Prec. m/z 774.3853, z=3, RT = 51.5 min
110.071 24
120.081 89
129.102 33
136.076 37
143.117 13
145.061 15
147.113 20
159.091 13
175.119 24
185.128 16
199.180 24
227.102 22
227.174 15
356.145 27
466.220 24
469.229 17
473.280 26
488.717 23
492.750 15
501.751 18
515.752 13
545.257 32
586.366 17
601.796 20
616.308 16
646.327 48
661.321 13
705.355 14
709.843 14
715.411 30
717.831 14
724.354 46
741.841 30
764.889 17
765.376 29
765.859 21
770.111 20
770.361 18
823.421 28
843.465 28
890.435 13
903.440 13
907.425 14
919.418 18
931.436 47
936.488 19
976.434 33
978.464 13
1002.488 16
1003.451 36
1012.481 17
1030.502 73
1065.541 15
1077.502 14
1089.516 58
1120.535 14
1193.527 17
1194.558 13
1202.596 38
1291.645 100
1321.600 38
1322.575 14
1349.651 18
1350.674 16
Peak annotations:
y(1) 147.113
y(6) 724.354
y(7) 823.421
y(9) 1065.541
y(11) 1291.645
y(11)^2 646.327
b(2) 145.061
b(6) 616.308
b(9) 931.436
b(9)^2 466.220
b(10) 1030.502
b(10)^2 515.752
y(1)-H2O 129.102
b(10)-H2O 1012.481
a(9) 903.440
int(PEE) 356.145
int(PEEL) 469.229
immonium F 120.081
Candidates:
  GSDTVRPM(+15.99)AVPEELVFTVDDK: fairly confident, 90%
PTMs: oxidation on M8
Chemical formula: C100H161N25O36S
Calculated monoisotopic mass: 2320.1257 Da
Error: +3.6 ppm
Intensity explained: 39%
Cleavages seen: 8 of 20
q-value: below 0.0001
Neutral mass: 2320.134 Da

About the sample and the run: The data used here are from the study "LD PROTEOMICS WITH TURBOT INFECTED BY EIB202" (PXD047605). Species sampled: Scophthalmus maximus. Sample details: material: liver lipid droplets; time: 48 hours post-injection; treatment: PBS injection (control). The proteins were cleaved with trypsin. Instrument and fragmentation method: Q Exactive HF, HCD.